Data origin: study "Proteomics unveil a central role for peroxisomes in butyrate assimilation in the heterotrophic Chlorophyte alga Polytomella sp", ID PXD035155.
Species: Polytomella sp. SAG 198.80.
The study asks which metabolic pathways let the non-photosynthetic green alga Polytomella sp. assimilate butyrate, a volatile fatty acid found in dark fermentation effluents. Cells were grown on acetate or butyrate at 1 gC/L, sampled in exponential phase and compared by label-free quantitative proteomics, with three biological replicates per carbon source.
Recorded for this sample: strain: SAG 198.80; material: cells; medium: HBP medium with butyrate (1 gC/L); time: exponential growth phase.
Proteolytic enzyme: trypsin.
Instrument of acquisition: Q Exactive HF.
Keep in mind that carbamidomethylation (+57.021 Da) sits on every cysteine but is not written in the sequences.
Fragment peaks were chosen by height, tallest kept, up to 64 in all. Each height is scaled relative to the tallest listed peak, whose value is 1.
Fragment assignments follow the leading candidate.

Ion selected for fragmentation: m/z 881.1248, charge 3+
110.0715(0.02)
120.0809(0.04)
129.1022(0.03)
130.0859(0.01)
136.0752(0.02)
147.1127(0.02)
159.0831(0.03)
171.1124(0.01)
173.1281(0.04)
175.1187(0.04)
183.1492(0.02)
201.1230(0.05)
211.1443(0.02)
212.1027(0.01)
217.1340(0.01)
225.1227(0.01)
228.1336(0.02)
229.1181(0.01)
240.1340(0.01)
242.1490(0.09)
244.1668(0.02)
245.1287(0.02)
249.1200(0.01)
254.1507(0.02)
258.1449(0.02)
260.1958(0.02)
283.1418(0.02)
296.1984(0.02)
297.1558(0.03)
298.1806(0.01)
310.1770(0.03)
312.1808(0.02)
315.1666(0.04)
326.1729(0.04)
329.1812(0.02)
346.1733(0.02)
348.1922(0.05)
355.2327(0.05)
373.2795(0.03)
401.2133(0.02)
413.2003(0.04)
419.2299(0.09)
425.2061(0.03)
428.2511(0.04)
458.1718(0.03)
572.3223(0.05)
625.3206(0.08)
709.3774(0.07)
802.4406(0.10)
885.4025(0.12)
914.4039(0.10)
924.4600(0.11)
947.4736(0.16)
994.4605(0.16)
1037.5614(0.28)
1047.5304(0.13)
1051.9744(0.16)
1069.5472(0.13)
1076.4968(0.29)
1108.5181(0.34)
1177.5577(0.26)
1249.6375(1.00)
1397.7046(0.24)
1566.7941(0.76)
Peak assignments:
175.1187  y(1) +R
312.1808  y(2) +H
572.3223  y(4) +FL
709.3774  y(5) +H
1037.5614  y(9)
1249.6375  y(11) +PD
625.3206  y(11)²⁺
1566.7941  y(14) +GLF
201.1230  b(2) +TV
348.1922  b(3) +F
419.2299  b(4) +A
401.2133  b(4)-H2O
173.1281  a(2)
171.1124  internal IG
217.1340  internal FP-CO
229.1181  internal EV
240.1340  internal SIG-H2O
242.1490  internal IGA
245.1287  internal FP
258.1449  internal SIG
326.1729  internal PEV
329.1812  internal IGAS
413.2003  internal PEVS
110.0715  immonium H
120.0809  immonium F
Suggested sequence: TVFAMPEVSIGLFPDIGASHFLHR, 90%
Modified residues: none; Calculated monoisotopic mass: 2640.3523 Da; Bonds covered: 10 of 23; From protein: 3-hydroxyisobutyryl-CoA hydrolase (PPAR00522_LOCUS14719, A0A7S0YNW8); Protein positions: 133-156